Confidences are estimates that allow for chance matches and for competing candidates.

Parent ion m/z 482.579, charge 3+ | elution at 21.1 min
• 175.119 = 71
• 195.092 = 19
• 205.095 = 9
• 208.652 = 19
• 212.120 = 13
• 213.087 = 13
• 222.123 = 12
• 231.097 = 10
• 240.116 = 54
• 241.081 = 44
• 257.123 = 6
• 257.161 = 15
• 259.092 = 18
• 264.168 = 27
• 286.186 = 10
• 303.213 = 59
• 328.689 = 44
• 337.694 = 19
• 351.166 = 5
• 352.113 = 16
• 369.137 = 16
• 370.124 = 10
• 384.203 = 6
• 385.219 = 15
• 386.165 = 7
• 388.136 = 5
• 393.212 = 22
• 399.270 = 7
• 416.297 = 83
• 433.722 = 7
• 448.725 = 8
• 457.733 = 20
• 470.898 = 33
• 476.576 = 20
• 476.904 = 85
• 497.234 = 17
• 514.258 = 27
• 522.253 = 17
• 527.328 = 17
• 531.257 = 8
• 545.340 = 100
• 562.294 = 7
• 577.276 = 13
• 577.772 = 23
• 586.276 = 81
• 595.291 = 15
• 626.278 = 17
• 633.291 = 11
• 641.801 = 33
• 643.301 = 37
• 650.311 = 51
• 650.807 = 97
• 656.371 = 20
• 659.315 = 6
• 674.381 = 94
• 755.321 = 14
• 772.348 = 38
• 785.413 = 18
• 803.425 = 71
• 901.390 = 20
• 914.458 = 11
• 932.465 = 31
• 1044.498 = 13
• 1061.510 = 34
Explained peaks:
m/z 175.119: y1
m/z 303.213: y2
m/z 416.297: y3
m/z 208.652: y3++
m/z 545.340: y4
m/z 674.381: y5
m/z 337.694: y5++
m/z 803.425: y6
m/z 932.465: y7
m/z 1061.510: y8
m/z 531.257: y8++
m/z 595.291: y9++
m/z 659.315: y10++
m/z 257.161: b2
m/z 385.219: b3
m/z 514.258: b4
m/z 643.301: b5
m/z 772.348: b6
m/z 901.390: b7
m/z 286.186: y2-NH3
m/z 399.270: y3-NH3
m/z 527.328: y4-H2O
m/z 264.168: y4-H2O++
m/z 656.371: y5-H2O
m/z 328.689: y5-H2O++
m/z 785.413: y6-H2O
m/z 393.212: y6-H2O++
m/z 914.458: y7-H2O
m/z 457.733: y7-H2O++
m/z 522.253: y8-H2O++
m/z 586.276: y9-H2O++
m/z 650.311: y10-H2O++
m/z 650.807: y10-NH3++
m/z 497.234: b4-NH3
m/z 626.278: b5-NH3
m/z 755.321: b6-NH3
m/z 476.576: precursor-H2O+++
m/z 476.904: precursor-NH3+++
m/z 231.097: int. EE-CO
m/z 241.081: int. EE-H2O
m/z 257.123: int. QQ
m/z 259.092: int. EE
m/z 370.124: int. EEE-H2O
m/z 386.165: int. QQE
m/z 388.136: int. EEE
Top candidate: KQQEEEEELKR
Posterior probability: 99%
Other candidates: none found
Monoisotopic mass: 1444.7158 Da
Intensity explained: 83%

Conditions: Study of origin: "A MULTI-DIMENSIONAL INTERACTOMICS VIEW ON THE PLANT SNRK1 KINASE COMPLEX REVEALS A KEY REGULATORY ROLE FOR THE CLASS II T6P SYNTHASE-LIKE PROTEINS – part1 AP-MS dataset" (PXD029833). Biological source: Arabidopsis thaliana. The proteins underwent trypsin digestion.